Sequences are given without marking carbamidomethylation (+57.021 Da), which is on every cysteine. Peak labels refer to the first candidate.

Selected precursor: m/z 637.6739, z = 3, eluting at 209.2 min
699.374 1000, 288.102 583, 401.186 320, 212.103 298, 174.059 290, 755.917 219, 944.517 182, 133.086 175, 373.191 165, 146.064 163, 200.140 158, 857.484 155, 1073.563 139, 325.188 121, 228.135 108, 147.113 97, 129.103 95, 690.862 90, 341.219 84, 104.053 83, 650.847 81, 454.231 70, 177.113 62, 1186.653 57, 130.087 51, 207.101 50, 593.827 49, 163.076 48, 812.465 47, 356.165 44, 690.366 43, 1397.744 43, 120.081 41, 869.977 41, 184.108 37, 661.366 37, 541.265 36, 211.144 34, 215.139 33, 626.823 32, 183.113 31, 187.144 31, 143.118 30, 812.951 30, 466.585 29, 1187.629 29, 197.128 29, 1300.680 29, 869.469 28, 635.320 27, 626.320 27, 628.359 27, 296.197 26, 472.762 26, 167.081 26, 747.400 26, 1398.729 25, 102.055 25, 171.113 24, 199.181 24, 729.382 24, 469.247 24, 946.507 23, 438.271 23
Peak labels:
699.374	y12²⁺
288.102	b2
401.186	b3
212.103	int. PN
174.059	b1
755.917	y13²⁺
944.517	y8
373.191	a3
146.064	a1
200.140	int. NL-CO
857.484	y7
1073.563	y9
325.188	int. LPN
228.135	int. NL
147.113	y1
129.103	y1-H2O
690.862	y12-NH3²⁺
341.219	int. NLL
104.053	immonium M
650.847	y11²⁺
454.231	int. PNIE
1186.653	y10
130.087	y1-NH3
593.827	y10²⁺
812.465	y14²⁺
690.366	y12-H2O²⁺
1397.744	y12
184.108	int. PN-CO
661.366	y5
541.265	int. PNIES
211.144	int. LP
197.128	int. PV
1300.680	y11
472.762	y8²⁺
747.400	y13-NH3²⁺
102.055	immonium E
438.271	int. NLLP
First choice: (ac)-MNLLPNIESPVTRQEK, probability 99%
Chemical formula: C82H139N23O27S | Theoretical neutral mass: 1909.9931 Da | Bonds covered: 11 of 15 | Source protein: 26S proteasome regulatory subunit 6A (PSMC3, P17980) | Species: Homo sapiens | Observed mass: 1910.000 Da | Order taken from the database: P10-V11, T12-E15

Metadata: Sample source (organism): Homo sapiens. The sample: material: colorectal tissue, microdissected cells (FFPE); clinical group: adenoma. Cleavage enzyme: trypsin. For these spectra the fragmentation method was HCD.